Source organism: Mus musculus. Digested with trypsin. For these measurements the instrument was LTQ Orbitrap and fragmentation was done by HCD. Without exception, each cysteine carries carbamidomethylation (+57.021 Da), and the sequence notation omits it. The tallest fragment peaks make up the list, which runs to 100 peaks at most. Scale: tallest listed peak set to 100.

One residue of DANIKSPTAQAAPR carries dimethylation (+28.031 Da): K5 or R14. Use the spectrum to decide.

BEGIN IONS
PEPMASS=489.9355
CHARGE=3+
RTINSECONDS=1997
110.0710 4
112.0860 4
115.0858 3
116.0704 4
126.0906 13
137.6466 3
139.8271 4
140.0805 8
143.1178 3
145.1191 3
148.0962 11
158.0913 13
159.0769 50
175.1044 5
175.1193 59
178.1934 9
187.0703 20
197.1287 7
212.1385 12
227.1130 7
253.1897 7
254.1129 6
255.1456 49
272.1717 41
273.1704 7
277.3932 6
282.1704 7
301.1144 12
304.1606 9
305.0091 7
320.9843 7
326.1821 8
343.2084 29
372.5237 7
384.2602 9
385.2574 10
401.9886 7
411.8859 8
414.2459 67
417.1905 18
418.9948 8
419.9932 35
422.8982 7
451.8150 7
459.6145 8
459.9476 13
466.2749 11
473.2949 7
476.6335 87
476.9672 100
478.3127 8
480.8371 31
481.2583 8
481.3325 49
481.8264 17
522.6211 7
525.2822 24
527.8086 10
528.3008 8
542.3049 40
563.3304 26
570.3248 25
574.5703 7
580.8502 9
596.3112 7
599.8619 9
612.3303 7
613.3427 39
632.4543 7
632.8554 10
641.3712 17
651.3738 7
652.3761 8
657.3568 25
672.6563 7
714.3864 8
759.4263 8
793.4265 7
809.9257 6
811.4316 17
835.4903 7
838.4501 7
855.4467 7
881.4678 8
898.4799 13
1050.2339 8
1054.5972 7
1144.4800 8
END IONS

The modification resides on K5; written in full, DANIK(+28.03)SPTAQAAPR. ion(s): y1 at 175.1193, y2 at 272.1717 and y4 at 414.2459 | fits: K5 | does not fit: R14.

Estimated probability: 0.90
Peak labels: immonium R-17 (112.0860) | y1-17 (158.0913) | a2 (159.0769) | y1 (175.1193) | b2 (187.0703) | y2-17 (255.1456) | y2 (272.1717) | b3 (301.1144) | y3-17 (326.1821) | y3 (343.2084) | int. NIK(+28.03) (384.2602) | y4 (414.2459) | y5-17 (525.2822) | y10^2+ (527.8086) | y5 (542.3049) | b5 (570.3248) | y6-17 (596.3112) | y6 (613.3427) | y12-17^2+ (632.8554) | y12^2+ (641.3712) | b6 (657.3568) | y7 (714.3864) | y8-18 (793.4265) | y8 (811.4316) | b8 (855.4467) | y9 (898.4799) | y10 (1054.5972)